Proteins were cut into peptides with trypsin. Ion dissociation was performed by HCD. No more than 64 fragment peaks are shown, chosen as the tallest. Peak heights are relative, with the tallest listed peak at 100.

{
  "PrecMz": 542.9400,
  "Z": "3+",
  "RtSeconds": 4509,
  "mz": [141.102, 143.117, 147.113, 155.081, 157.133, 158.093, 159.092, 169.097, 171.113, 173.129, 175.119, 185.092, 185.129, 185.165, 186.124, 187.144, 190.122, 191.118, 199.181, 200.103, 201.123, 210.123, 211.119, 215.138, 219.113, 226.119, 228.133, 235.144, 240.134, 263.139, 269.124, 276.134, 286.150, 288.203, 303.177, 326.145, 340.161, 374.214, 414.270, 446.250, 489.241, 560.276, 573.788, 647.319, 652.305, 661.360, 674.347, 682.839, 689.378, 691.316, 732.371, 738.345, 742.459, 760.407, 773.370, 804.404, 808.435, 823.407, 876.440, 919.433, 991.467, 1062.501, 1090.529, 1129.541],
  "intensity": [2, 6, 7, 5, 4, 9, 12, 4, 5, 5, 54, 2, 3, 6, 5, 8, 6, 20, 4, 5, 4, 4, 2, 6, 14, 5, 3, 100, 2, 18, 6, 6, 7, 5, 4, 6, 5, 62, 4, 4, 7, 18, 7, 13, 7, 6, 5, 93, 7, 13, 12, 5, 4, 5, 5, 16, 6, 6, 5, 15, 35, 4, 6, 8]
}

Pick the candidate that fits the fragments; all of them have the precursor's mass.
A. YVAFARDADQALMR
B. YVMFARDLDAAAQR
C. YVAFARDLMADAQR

C.

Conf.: near certain, 99%
What each peak is: 143.117: int VA-CO, 158.093: y1-NH3+, 171.113: int VA, 175.119: y1+, 191.118: int AF-CO, 200.103: int AQ, 219.113: int AF, 235.144: a2+, 263.139: b2+, 286.150: y2-NH3+, 303.177: y2+, 374.214: y3+, 446.250: int AFAR, 489.241: y4+, 560.276: y5+, 573.788: y10++, 647.319: y11++, 682.839: y12++, 691.316: y6+, 732.371: y13++, 804.404: y7+, 823.407: b7+, 919.433: y8+, 1129.541: y10-NH3+